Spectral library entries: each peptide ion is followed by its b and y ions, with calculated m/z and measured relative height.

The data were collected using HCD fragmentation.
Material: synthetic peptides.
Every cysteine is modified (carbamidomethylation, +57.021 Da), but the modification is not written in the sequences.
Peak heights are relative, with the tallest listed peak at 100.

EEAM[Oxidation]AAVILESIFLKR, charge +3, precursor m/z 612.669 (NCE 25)
ion at 175.119, 2 y1+
ion at 259.092, 10 b2+
ion at 282.187, 1 y4++
ion at 303.214, 1 y2+
ion at 330.130, 2 b3+
ion at 382.245, 4 y6++
ion at 416.298, 1 y3+
ion at 446.766, 3 y7++
ion at 477.165, 1 b4+
ion at 503.308, 17 y8++
ion at 559.850, 20 y9++
ion at 563.366, 7 y4+
ion at 609.384, 32 y10++
ion at 644.903, 51 y11++
ion at 676.450, 2 y5+
ion at 680.422, 100 y12++
ion at 718.308, 1 b7+
ion at 753.939, 29 y13++
ion at 763.482, 7 y6+
ion at 789.458, 44 y14++
ion at 831.392, 1 b8+
ion at 853.979, 3 y15++
ion at 892.525, 7 y7+
ion at 1005.609, 6 y8+
ion at 1118.693, 4 y9+

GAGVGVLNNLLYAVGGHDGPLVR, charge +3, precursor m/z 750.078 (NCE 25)
ion at 129.066, 2 b2+
ion at 175.119, 3 y1+
ion at 186.087, 15 b3+
ion at 274.187, 1 y2+
ion at 285.156, 33 b4+
ion at 342.177, 14 b5+
ion at 397.219, 1 y7++
ion at 425.730, 1 y8++
ion at 441.246, 17 b6+
ion at 454.241, 4 y9++
ion at 484.324, 1 y4+
ion at 503.775, 1 y10++
ion at 539.294, 2 y11++
ion at 541.346, 7 y5+
ion at 554.330, 7 b7+
ion at 620.825, 6 y12++
ion at 656.373, 3 y6+
ion at 668.373, 2 b8+
ion at 677.367, 7 y13++
ion at 733.909, 6 y14++
ion at 782.416, 1 b9+
ion at 790.931, 11 y15++
ion at 793.432, 1 y7+
ion at 847.952, 40 y16++
ion at 850.453, 3 y8+
ion at 854.444, 1 b18++
ion at 895.500, 2 b10+
ion at 904.494, 74 y17++
ion at 907.474, 11 y9+
ion at 954.029, 16 y18++
ion at 982.539, 100 y19++
ion at 988.023, 1 b21++
ion at 1006.543, 4 y10+
ion at 1008.584, 1 b11+
ion at 1032.073, 2 y20++
ion at 1060.584, 3 y21++
ion at 1077.580, 4 y11+
ion at 1240.643, 5 y12+
ion at 1242.684, 1 b13+
ion at 1353.727, 2 y13+

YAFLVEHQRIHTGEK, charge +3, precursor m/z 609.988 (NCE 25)
ion at 147.113, 2 y1+
ion at 235.108, 23 b2+
ion at 333.177, 1 y3+
ion at 382.176, 9 b3+
ion at 420.738, 1 y7++
ion at 434.225, 2 y4+
ion at 484.767, 2 y8++
ion at 495.260, 3 b4+
ion at 553.297, 7 y9++
ion at 571.283, 1 y5+
ion at 572.799, 1 b9++
ion at 594.329, 1 b5+
ion at 617.818, 17 y10++
ion at 667.352, 43 y11++
ion at 684.367, 1 y6+
ion at 697.870, 1 b11++
ion at 723.894, 42 y12++
ion at 776.905, 1 b13++
ion at 797.428, 100 y13++
ion at 832.947, 30 y14++
ion at 841.426, 5 b14++
ion at 860.430, 1 b7+
ion at 968.527, 1 y8+
ion at 1105.586, 1 y9+